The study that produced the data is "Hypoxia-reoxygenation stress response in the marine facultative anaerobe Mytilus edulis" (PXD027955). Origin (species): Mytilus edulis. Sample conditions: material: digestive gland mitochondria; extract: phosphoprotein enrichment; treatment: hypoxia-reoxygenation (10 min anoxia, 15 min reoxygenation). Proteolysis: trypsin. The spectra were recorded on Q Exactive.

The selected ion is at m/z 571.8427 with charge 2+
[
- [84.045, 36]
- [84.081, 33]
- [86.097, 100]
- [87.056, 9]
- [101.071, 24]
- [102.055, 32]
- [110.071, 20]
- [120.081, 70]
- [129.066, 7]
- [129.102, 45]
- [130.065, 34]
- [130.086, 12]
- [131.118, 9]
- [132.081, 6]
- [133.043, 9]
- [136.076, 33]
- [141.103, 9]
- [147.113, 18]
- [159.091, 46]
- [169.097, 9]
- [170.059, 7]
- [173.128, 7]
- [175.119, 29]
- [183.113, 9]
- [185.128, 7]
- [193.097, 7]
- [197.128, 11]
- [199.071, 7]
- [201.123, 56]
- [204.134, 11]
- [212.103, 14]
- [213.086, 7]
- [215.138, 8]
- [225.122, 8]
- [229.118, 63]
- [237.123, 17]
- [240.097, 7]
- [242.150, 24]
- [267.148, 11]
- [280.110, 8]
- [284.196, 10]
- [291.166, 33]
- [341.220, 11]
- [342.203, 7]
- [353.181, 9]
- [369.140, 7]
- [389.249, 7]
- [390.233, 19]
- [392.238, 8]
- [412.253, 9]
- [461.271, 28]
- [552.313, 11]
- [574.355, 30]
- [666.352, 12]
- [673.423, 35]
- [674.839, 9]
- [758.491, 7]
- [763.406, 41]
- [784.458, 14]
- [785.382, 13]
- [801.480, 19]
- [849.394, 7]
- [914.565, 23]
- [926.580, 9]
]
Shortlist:
  VELQVIAVSGK - confident
Modified residues: none | Formula: C51H91N13O16 | Theoretical neutral mass: 1141.6707 Da | Mass error: +0.2 ppm | Share of listed intensity explained: 54% | Cleavages seen: 9 of 10 | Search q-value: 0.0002 | Protein: VPS13A_C (MEDL_35130, A0A8S3SSJ1) | Residues: 782-792 | Protein's organism: Mytilus edulis | Order not fixed by the main ion series: V1-E2
Fragment matches: y1 +K = 147.113, y2 +G = 204.134, y3 +S = 291.166, y4 +V = 390.233, y5 +A = 461.271, y6 +I = 574.355, y7 +V = 673.423, y8 +Q = 801.480, y9 +L = 914.565, b2 +VE = 229.118, b3 +L = 342.203, y1-18 = 129.102, y1-17 = 130.086, y8-17 = 784.458, y8-18^2 = 392.238, a2 = 201.123, internal-VIA = 284.196, internal-LQV = 341.220, internal-QVIA = 412.253, Imm-E-18 = 84.045, Imm-K-17 = 84.081, Imm-L/I = 86.097, Imm-Q = 101.071, Imm-E = 102.055
Likely also present: QEQSC(+57.02)WEPNYTIR, 3+, precursor 570.92. Ions: y1 = 175.119, y3 = 389.249, y4 = 552.313, y5 = 666.352, y6 = 763.406